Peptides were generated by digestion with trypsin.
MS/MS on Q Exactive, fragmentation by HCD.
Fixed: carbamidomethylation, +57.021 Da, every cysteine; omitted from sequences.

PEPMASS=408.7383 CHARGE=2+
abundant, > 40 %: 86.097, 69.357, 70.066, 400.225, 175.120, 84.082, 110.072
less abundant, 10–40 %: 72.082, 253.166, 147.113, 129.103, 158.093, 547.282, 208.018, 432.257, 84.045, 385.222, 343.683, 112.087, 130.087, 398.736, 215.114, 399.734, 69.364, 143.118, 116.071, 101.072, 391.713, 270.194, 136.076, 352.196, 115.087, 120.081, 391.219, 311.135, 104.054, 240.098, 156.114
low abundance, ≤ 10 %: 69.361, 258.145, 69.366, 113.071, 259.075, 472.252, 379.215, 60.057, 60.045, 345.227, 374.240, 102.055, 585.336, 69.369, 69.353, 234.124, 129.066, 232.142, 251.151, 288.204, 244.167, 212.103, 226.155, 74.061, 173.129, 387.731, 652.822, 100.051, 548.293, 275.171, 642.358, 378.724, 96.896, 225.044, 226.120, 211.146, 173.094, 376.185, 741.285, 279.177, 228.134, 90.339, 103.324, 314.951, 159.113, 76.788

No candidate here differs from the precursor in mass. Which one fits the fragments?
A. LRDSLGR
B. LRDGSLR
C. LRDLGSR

Option A: LRDSLGR. Counting the matched b and y ions gives 11 for A, 8 for B and 7 for C.

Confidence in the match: very strong, 99%
Ions assigned:
60.045  immonium S
86.097  immonium L/I
112.087  immonium R-NH3
158.093  y1-NH3
175.120  y1
215.114  y2-NH3
232.142  y2
253.166  b2-NH3
258.145  internal-SLG
270.194  b2
343.683  y6-NH3^2
345.227  y3
352.196  y6^2
385.222  b3
399.734  p-H2O^2
400.225  p-NH3^2
432.257  y4
472.252  b4
547.282  y5
585.336  b5
642.358  b6